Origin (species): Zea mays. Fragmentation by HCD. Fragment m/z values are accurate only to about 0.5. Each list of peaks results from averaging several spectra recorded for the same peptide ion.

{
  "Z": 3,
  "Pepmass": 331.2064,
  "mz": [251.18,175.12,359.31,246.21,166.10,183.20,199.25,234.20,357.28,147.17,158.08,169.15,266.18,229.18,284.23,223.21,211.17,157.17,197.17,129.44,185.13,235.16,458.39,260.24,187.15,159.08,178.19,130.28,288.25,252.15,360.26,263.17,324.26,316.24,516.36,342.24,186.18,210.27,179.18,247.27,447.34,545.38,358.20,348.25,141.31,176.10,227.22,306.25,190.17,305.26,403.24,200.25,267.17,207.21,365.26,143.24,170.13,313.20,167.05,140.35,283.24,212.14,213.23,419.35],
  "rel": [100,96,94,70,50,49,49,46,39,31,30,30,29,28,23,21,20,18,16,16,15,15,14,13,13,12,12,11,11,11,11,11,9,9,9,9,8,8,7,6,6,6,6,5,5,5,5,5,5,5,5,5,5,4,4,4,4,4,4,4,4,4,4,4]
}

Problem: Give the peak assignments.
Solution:
mz,ion
175.12,y1
246.21,y2
359.31,y3
458.39,y4
545.38,y5
251.18,b2
348.25,b3
447.34,b4
157.17,y1-H2O
229.18,y2-NH3
342.24,y3-NH3
516.36,b5-H2O
223.21,a2
360.26,y3 iso1

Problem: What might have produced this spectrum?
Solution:
1) IHPVSVLAR, very high, 99%

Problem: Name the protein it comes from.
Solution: L-lactate dehydrogenase (P29038), residues 291 to 299.